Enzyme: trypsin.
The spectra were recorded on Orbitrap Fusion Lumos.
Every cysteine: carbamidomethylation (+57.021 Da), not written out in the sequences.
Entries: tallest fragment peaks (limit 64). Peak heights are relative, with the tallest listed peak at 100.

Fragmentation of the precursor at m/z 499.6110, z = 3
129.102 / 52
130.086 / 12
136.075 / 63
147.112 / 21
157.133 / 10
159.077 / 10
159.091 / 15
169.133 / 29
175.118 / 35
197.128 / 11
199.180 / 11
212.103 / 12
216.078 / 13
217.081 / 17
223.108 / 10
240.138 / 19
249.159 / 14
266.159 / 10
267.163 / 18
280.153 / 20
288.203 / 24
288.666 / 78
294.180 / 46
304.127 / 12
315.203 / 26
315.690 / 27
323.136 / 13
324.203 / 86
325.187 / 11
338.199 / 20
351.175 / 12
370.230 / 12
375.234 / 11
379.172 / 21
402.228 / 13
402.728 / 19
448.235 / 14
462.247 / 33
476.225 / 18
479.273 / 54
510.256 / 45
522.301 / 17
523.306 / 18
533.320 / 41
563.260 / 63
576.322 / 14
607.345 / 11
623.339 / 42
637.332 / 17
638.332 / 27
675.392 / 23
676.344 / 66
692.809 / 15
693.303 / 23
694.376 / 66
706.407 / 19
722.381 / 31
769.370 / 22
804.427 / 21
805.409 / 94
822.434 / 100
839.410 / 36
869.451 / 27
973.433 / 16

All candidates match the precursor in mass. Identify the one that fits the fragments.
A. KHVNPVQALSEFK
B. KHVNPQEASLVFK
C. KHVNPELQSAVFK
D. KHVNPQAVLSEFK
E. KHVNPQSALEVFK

A, KHVNPVQALSEFK. Matched b and y ions stand at 14 for A, 8 for B, 8 for C, 9 for D and 10 for E.

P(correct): 99%
Marked peaks: 147.11 is y1, 294.18 is y2, 510.26 is y4, 623.34 is y5, 694.38 is y6, 822.43 is y7, 266.16 is b2, 479.27 is b4, 240.14 is b4²⁺, 576.32 is b5, 288.67 is b5²⁺, 675.39 is b6, 338.20 is b6²⁺, 402.23 is b7²⁺, 129.10 is y1-H2O, 130.09 is y1-NH3, 804.43 is y7-H2O, 805.41 is y7-NH3, 676.34 is y12-NH3²⁺, 462.25 is b4-NH3, 280.15 is b5-NH3²⁺, 169.13 is internal-PV-CO, 197.13 is internal-PV, 212.10 is internal-NP, 217.08 is internal-SE, 325.19 is internal-PVQ, 351.18 is internal-HVN